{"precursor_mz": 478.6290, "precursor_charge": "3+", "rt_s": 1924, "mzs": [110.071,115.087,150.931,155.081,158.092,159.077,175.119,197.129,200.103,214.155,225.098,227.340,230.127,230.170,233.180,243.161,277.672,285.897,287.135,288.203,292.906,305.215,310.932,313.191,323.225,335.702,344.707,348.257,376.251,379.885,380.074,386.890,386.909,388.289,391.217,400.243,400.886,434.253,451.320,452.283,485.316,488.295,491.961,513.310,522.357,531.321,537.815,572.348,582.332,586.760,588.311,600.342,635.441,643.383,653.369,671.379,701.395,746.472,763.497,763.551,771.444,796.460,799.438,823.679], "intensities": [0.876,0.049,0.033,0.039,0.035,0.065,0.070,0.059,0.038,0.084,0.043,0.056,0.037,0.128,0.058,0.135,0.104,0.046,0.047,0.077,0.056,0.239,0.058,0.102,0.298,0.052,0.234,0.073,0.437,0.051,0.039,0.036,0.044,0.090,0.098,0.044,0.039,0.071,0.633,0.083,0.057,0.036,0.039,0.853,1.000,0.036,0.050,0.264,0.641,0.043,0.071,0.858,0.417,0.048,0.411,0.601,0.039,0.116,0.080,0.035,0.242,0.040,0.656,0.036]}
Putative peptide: [TMTpro]-AHSAQIAK[TMTpro]
Assignment confidence: near certain, 99%
Monoisotopic mass: 1432.8647 Da; Precursor mass error: +0.3 ppm; Explained intensity: 77%; Cleavages seen: 7 of 7; Measured neutral mass: 1432.865 Da; Order not shown by the fragments: none
Peak identities: {"110.071": "immonium H", "159.077": "SA internal", "200.103": "AQ internal", "225.098": "HS internal", "287.135": "SAQ internal", "305.215": "cleaved tag", "348.257": "a1", "376.251": "b1", "391.217": "b5-H2O²⁺", "451.320": "y1", "452.283": "y6-H2O²⁺", "485.316": "a2", "513.310": "b2", "522.357": "y2", "572.348": "a3", "582.332": "b3-H2O", "600.342": "b3", "635.441": "y3", "643.383": "a4", "653.369": "b4-H2O", "671.379": "b4", "746.472": "y4-NH3", "763.497": "y4", "771.444": "a5", "799.438": "b5"}

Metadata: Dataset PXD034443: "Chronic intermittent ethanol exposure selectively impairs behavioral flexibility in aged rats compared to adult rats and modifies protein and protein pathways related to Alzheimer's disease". Source species: Rattus norvegicus. Experimental condition: material: hippocampus; time: young adult (8 weeks old at start); tmt mix: ethanol gavage and water gavage rats; fraction: 7. The protease used was trypsin. Instrument = Q Exactive HF.